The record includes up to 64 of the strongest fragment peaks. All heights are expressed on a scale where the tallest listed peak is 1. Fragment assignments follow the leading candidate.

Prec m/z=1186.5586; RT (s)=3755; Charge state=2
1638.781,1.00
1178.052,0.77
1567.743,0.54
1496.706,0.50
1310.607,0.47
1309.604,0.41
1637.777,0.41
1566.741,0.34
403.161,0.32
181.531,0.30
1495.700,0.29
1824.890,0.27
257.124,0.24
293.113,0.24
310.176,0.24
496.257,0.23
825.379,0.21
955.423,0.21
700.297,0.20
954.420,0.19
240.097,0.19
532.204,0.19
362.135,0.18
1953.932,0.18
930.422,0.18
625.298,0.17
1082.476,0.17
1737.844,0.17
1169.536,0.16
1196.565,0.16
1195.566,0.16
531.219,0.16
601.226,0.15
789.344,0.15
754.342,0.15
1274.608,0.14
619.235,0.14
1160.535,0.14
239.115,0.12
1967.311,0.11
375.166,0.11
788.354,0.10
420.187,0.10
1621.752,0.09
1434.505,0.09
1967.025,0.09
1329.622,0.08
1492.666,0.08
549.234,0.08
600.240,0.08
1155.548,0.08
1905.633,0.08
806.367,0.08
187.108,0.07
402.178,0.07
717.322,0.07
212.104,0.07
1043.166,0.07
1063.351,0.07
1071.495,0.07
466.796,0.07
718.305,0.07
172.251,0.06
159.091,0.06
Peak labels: {"y2": 310.18, "y3": 496.26, "y4": 625.30, "y5": 754.34, "y6": 825.38, "y7": 954.42, "y8": 1082.48, "y9": 1195.57, "y10": 1309.60, "y11": 1495.70, "y12": 1566.74, "y13": 1637.78, "b2": 257.12, "b3": 420.19, "b4": 549.23, "b7": 806.37, "b2-H2O": 239.12, "b2-NH3": 240.10, "b3-H2O": 402.18, "b3-NH3": 403.16, "b4-H2O": 531.22, "b4-NH3": 532.20, "b5-NH3": 619.24, "b6-H2O": 717.32, "b6-NH3": 718.31, "b7-H2O": 788.35, "b7-NH3": 789.34, "b16-NH3²⁺": 930.42, "precursor-NH3²⁺": 1178.05, "int(SV)": 187.11, "int(YE)": 293.11, "imm W": 159.09, "y7+i": 955.42, "y9+i": 1196.57, "y10+i": 1310.61, "y11+i": 1496.71, "y12+i": 1567.74}
Top hit: QQYESVAAK[Carboxymethyl]NLQEAEEWYK, probability 75%; else another sequence or form, probability 25%

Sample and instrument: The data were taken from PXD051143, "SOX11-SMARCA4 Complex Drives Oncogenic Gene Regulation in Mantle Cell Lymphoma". The specimen is from Homo sapiens. Recorded for this sample: strain: JVM2; material: nuclear protein extract; genotype: BioID2 only (control); treatment: doxycycline 0.1 ug/mL and biotin 50 uM; time: 24 h; extract: streptavidin pull-down of biotinylated proteins. The peptides result from digestion with trypsin. MS2 spectra: HCD, acquired on Orbitrap Fusion Lumos.